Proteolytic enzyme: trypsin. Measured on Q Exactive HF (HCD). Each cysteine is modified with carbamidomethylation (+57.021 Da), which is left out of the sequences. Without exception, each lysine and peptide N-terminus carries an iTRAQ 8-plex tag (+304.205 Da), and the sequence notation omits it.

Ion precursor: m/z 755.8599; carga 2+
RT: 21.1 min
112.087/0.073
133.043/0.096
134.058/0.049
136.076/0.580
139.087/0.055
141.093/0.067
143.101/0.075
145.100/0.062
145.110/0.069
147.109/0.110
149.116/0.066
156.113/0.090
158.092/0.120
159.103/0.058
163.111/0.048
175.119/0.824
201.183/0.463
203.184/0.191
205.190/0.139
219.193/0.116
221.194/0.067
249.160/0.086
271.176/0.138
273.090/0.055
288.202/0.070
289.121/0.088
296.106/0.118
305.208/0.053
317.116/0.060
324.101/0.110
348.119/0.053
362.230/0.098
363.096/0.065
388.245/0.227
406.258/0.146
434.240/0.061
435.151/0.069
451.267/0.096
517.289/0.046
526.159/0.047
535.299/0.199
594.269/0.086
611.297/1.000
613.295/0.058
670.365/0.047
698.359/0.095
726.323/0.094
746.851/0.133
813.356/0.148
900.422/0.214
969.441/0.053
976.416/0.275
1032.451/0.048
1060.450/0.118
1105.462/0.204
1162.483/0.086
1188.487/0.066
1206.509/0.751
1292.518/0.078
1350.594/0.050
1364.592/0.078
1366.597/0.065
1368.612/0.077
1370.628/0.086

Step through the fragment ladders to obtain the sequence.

The precursor m/z of 755.8599 at charge 2+ translates to a neutral mass of 1509.705 Da.

Series: y; read from: C-terminus; start: water plus a proton (19.018):
y1 175.119: +156.101 = R
y2 288.202: +113.083 = L/I
y3 451.267: +163.065 = Y
y4 611.297: +160.030 = C(+57.02)
y5 726.323: +115.026 = D
y6 813.356: +87.033 = S
y7 976.416: +163.060 = Y
y8 1105.462: +129.046 = E
From the final y ion to the full peptide (MH+): 405.25 = T with the terminal +304.21

b series (read from the N-terminus; start 1.007, a proton):
b1 406.258: +405.251 = T with the terminal +304.21
b2 535.299: +129.041 = E
b3 698.359: +163.060 = Y
b5 900.422: +202.063 = maybe A + M, or D + S; order not shown
b6 1060.450: +160.028 = C(+57.02)
Delta mass, final b ion to full peptide (MH+ minus water): 432.25 = an unassigned stretch

Match: TEYSDCYIR, calculated mass 1509.708 Da. Caveat: nothing in these steps tells L from I.

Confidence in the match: confident, 99%
Fragment annotation: 175.12: y1, 288.20: y2, 451.27: y3, 611.30: y4, 726.32: y5, 813.36: y6, 976.42: y7, 1105.46: y8, 406.26: b1, 535.30: b2, 698.36: b3, 900.42: b5, 1060.45: b6, 158.09: y1-NH3, 271.18: y2-NH3, 434.24: y3-NH3, 594.27: y4-NH3, 517.29: b2-H2O, 670.37: a3, 1032.45: a6, 746.85: precursor-H2O²⁺, 296.11: internal CY-CO, 324.10: internal CY, 363.10: internal SDC, 526.16: internal YSDC, 112.09: immonium R-NH3, 133.04: immonium C(cam), 136.08: immonium Y